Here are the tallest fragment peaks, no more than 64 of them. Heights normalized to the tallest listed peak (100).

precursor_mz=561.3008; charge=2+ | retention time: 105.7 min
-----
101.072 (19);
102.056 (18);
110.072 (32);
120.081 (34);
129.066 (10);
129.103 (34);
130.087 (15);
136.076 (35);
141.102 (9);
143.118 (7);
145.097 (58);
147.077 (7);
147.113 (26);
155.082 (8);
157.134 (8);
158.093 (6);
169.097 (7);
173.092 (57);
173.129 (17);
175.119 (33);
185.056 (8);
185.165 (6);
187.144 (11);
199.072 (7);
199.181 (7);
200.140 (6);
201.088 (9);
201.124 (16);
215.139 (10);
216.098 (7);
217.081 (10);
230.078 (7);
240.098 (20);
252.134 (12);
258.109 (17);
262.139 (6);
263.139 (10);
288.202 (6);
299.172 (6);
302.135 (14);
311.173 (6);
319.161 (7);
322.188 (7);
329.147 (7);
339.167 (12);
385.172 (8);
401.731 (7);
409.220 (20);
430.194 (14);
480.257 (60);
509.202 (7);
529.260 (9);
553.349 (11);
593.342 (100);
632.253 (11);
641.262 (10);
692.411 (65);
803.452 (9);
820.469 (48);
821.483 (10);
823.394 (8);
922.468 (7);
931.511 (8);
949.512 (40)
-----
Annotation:
- 175.119: y1
- 322.188: y2
- 409.220: y3
- 480.257: y4
- 593.342: y5
- 692.411: y6
- 820.469: y7
- 949.512: y8
- 173.092: b2
- 302.135: b3
- 430.194: b4
- 529.260: b5
- 158.093: y1-17
- 401.731: y7-18^2
- 155.082: b2-18
- 145.097: a2
- 201.088: internal-AE
- 240.098: internal-EQ-18
- 258.109: internal-EQ
- 329.147: internal-AEQ
- 101.072: immonium Q
- 102.056: immonium E
- 120.081: immonium F
Best match: TAEQVIASFR
ID confidence: 0.99
Mods: none; Theoretical neutral mass: 1120.5877 Da; Error: -0.6 ppm; Cleavages seen: 8 of 9; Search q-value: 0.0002; Protein match: Alpha-actinin-2 (ACTN2, P35609); Residues: 827-836; Protein's organism: Homo sapiens; Peptide ends: one end was not made by the enzyme; Residues the ladder does not order: T1-A2

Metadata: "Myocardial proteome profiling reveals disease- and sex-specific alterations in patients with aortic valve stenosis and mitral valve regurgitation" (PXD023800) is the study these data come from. The sample was obtained from Homo sapiens. Conditions of this sample: run type: pooled QC; method: Q Exactive HF-X, label-free data-dependent acquisition, unfractionated. Enzyme used for proteolysis: trypsin. Fragmentation: HCD.